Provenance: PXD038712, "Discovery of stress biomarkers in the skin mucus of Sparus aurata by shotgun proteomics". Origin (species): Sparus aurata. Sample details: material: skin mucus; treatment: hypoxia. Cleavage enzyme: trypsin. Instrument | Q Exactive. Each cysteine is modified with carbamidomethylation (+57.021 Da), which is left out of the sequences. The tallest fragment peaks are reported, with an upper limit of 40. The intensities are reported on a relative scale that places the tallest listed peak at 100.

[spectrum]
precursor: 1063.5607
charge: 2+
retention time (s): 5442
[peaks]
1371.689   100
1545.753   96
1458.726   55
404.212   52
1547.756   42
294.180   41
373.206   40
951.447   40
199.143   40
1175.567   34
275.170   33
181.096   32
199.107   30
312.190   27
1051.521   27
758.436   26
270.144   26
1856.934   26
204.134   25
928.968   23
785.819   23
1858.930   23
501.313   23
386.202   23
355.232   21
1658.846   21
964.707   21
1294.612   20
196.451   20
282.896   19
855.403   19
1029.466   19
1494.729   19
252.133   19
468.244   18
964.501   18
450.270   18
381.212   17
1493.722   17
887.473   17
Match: VVAPTISSPVCQEQLIEAGK
Match confidence: 99%
Alternative assignments: none in contention
Monoisotopic mass: 2125.1089 Da; From protein: Talin 1 (TLN1, A0A671YKR0)
Peak assignments: PT-H2O internal = 181.096, PT internal = 199.107, b2 = 199.143, y2 = 204.134, APT-H2O internal = 252.133, APT internal = 270.144, y3 = 275.170, PTI-H2O internal = 294.180, PTI internal = 312.190, QLI internal = 355.232, y4-H2O = 386.202, y4 = 404.212, b5-H2O = 450.270, y7 = 758.436, y8 = 887.473, y17++ = 928.968, y10 = 1175.567, y12 = 1371.689, y13 = 1458.726, y14 = 1545.753, y15 = 1658.846, y17 = 1856.934